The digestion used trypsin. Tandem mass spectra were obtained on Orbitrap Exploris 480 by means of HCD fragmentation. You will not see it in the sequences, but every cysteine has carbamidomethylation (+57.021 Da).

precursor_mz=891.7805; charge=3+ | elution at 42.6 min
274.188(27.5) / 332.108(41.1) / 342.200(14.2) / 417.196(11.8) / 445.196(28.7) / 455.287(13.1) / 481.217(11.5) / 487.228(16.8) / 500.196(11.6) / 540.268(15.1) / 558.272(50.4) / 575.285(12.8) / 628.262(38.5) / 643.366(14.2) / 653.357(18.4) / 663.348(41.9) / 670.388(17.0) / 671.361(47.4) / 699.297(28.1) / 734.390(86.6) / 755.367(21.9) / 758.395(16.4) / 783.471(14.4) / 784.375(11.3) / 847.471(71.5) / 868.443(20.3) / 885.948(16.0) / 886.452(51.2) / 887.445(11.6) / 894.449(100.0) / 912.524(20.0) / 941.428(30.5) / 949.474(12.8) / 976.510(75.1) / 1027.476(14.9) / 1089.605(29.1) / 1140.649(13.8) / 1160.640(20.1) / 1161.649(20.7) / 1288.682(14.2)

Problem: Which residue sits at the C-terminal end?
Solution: R = arginine.

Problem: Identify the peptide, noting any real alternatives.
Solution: TDDLLLSQPDTGEQALEIAEM[+15.9949]LVR
P(correct): 0.99
Lower-ranked matches: none

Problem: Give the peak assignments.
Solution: 274.19 [y2] | 663.35 [y5] | 734.39 [y6] | 847.47 [y7] | 976.51 [y8] | 1089.61 [y9] | 1160.64 [y10] | 1288.68 [y11] | 894.45 [y16²⁺] | 332.11 [b3] | 445.20 [b4] | 558.27 [b5] | 671.36 [b6] | 758.40 [b7] | 886.45 [b8] | 670.39 [y6-CH4SO] | 783.47 [y7-CH4SO] | 885.95 [y16-NH3²⁺] | 949.47 [y17-H2O²⁺] | 540.27 [b5-H2O] | 653.36 [b6-H2O] | 868.44 [b8-H2O] | 417.20 [a4] | 643.37 [a6] | 342.20 [int DLL] | 455.29 [int DLLL] | 500.20 [int PDTGE] | 628.26 [int PDTGEQ] | 1161.65 [y10+i]

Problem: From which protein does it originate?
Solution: Protein RecA 2 (recA2, P48292), residues 114 to 137 (other genes whose proteins hold it: 1).

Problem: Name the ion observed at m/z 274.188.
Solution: The identity of the m/z 274.188 peak is y2: the last 2 residues (VR), charge 1+.